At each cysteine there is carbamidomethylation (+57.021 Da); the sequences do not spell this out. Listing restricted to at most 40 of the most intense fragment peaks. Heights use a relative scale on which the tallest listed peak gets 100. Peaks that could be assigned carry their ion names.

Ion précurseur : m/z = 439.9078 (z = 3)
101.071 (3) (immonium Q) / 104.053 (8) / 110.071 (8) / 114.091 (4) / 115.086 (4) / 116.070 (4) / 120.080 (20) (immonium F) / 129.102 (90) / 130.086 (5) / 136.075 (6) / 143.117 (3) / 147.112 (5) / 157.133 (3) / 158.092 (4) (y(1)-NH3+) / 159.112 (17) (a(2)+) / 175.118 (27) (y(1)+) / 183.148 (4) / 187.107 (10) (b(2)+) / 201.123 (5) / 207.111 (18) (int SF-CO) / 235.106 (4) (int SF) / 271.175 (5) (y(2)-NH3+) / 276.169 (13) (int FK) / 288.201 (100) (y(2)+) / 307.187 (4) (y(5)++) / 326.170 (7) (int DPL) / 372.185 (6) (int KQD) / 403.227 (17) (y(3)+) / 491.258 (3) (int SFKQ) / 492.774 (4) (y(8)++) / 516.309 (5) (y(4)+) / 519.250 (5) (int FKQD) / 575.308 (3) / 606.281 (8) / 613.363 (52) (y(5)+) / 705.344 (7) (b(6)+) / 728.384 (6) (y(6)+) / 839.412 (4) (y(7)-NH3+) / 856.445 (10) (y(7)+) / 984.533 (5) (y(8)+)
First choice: VSFKQDPLDIR
Confidence: near certain
Bond coverage: 9 of 10
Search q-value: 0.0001
Organism: Nitrospira moscoviensis
Measured neutral mass: 1316.702 Da

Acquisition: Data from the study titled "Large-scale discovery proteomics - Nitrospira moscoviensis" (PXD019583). Source organism: Nitrospira moscoviensis. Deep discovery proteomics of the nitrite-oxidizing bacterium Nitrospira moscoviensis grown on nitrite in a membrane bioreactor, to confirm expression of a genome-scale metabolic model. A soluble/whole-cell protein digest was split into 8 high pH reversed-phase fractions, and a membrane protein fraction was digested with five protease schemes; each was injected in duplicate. Soluble proteins: bead/sonication lysis, TCA precipitation, urea, DTT/IAM, trypsin, high pH RP fractionation (8 fractions). Membranes: French press, ultracentrifugation, DDM solubilisation, LysC/trypsin/chymotrypsin digests, Oasis HLB. Nano-LC DDA on Q Exactive Plus, duplicate injections. Conditions of this sample: run type: fraction series; strain: M-1; genome: NZ_CP011801.1; material: cells; medium: NOB mineral salts medium with nitrite; setting: membrane bioreactor, steady state; extract: soluble protein fraction, high pH reversed-phase fractionated; fraction: high pH fraction 4. Proteolytic enzyme: trypsin.